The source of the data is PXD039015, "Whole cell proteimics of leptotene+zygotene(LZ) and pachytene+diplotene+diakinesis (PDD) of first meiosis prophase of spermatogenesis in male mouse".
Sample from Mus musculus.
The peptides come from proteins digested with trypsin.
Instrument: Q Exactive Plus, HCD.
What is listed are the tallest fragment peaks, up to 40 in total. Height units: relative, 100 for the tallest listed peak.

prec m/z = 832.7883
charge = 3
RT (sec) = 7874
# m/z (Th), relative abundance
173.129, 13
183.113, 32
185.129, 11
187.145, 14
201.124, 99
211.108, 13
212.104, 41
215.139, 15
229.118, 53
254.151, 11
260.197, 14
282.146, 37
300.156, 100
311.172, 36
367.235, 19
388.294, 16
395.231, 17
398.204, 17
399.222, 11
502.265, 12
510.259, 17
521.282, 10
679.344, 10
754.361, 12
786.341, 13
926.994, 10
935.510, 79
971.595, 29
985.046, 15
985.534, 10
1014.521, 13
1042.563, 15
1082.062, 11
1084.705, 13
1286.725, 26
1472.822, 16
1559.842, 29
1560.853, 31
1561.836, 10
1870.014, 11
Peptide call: EVAIDVPNVSWSDIGGLENIKLK (prob. 99%)
Mods: none; Mass error: +6.4 ppm; Share of listed intensity explained: 77%; Bonds covered: 11 of 22; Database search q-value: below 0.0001; Protein: ATPase family gene 2 protein homolog A (Afg2a, Q3UMC0); Species: Mus musculus; Observed mass: 2495.343 Da; Stretches of unproven order: E1-V2, P7-V9, S12-I14, G15-I20, L22-K23
Ions assigned:
int AI 185.13
a2 201.12
b2-H2O 211.11
int PN 212.10
b2 229.12
y2 260.20
b3-H2O 282.15
b3 300.16
int VPN 311.17
y3 388.29
b4-H2O 395.23
int PNVS 398.20
int VAID 399.22
b5-H2O 510.26
y17-NH3++ 926.99
y17++ 935.51
y9 971.60
y18++ 985.05
y19++ 1042.56
y12 1286.73
y13 1472.82
y14 1559.84
y14 13C 1560.85
y17 1870.01